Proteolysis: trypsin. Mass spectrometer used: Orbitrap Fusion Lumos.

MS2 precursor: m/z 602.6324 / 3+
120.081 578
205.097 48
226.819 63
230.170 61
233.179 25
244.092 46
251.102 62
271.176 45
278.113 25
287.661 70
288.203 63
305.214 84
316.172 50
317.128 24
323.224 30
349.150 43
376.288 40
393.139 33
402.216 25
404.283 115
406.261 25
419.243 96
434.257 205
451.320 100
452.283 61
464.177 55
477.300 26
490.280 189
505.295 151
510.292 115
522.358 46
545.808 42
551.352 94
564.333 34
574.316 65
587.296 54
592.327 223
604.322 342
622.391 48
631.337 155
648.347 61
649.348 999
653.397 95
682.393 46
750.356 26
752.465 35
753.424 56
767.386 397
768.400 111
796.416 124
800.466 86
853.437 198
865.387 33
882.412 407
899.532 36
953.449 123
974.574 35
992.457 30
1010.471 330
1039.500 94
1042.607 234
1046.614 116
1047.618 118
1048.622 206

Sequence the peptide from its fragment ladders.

The precursor, m/z 602.6324 with charge state 3+, has neutral mass 1804.875 Da.

The y series goes from the C-terminus, and its starting value is water plus a proton (19.018):
y2 288.203: +269.185 = a gap that may be L/I + R (this step gives no order)
y3 419.243: +131.040 = M
y4 490.280: +71.037 = A
y5 604.322: +114.042 = N
y6 767.386: +163.064 = Y
y7 882.412: +115.026 = D
y8 953.449: +71.037 = A
y9 1010.471: +57.022 = G
What remains between the final y ion and the whole peptide (MH+)? 795.41 = a gap that this step does not resolve

b series | from N-terminus | start H+ (1.007):
b1 434.257: +433.250 = E with the terminal +304.21
b2 505.295: +71.038 = A
b3 592.327: +87.032 = S
b4 649.348: +57.021 = G
b5 796.416: +147.068 = F
b6 853.437: +57.021 = G
b 1039.500: +186.063 = a gap that may be W, or A + D, or E + G (this step gives no order)

What the steps support is [+304.2071]-EASGFGADYNAM[gap 269.185]; they leave the rest open.

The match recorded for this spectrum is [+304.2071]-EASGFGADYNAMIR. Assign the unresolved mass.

IR weighs 269.185, for the gap of 269.185.
The peptide's calculated mass is 1804.874 Da.

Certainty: 99%
Fragment ions: [(649.348, "b4"), (120.081, "imm F"), (882.412, "y7"), (767.386, "y6"), (604.322, "y5"), (1010.471, "y9"), (592.327, "b3"), (434.257, "b1"), (853.437, "b6"), (490.280, "y4"), (631.337, "b4-H2O"), (505.295, "b2"), (796.416, "b5"), (953.449, "y8"), (419.243, "y3"), (1039.500, "b8"), (305.214, "cleaved tag"), (574.316, "b3-H2O"), (288.203, "y2"), (464.177, "internal ADYN"), (587.296, "y5-NH3"), (205.097, "internal GF"), (244.092, "internal GAD"), (271.176, "y2-NH3"), (349.150, "internal YNA"), (564.333, "a3"), (865.387, "y7-NH3"), (393.139, "internal DYN"), (992.457, "y9-H2O"), (750.356, "y6-NH3"), (477.300, "a2"), (278.113, "internal YN"), (406.261, "a1"), (402.216, "y3-NH3"), (317.128, "internal NAM")]